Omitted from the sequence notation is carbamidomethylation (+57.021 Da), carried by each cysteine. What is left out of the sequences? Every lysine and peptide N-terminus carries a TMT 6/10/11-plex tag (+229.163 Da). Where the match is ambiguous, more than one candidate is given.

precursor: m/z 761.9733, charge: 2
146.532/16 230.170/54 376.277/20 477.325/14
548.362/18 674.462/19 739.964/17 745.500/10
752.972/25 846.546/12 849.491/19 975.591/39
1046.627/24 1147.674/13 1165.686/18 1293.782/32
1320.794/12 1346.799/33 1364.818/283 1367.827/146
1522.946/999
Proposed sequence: SKATEATK - fairly confident
Elemental formula: C58[13C]12H122N13[15N]3O20
Mass error: -0.9 ppm
Cleavages seen: 6 of 7
Residues the ladder does not order: S1-K2
Ion assignments:
146.532/16(?) 230.170/54(cleaved tag) 376.277/20(y1+) 477.325/14(y2+)
548.362/18(y3+) 674.462/19(b2+) 739.964/17(?) 745.500/10(b3+)
752.972/25(precursor-H2O++) 846.546/12(b4+) 849.491/19(y6+) 975.591/39(b5+)
1046.627/24(b6+) 1147.674/13(b7+) 1165.686/18(?) 1293.782/32(?)
1320.794/12(?) 1346.799/33(?) 1364.818/283(?) 1367.827/146(?)
1522.946/999(precursor+)

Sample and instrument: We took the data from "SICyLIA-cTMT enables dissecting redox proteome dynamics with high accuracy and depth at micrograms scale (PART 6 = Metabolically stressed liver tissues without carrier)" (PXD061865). Sampled organism(s): Mus musculus. Recorded for this sample: strain: C57BL/6J background; material: liver; tmt channels: wild type and ob/ob mouse livers. Proteolysis: trypsin. Spectra from Orbitrap Fusion Lumos. These are deconvoluted peaks, so an ion of higher charge, the precursor included, can appear at its 1+ m/z.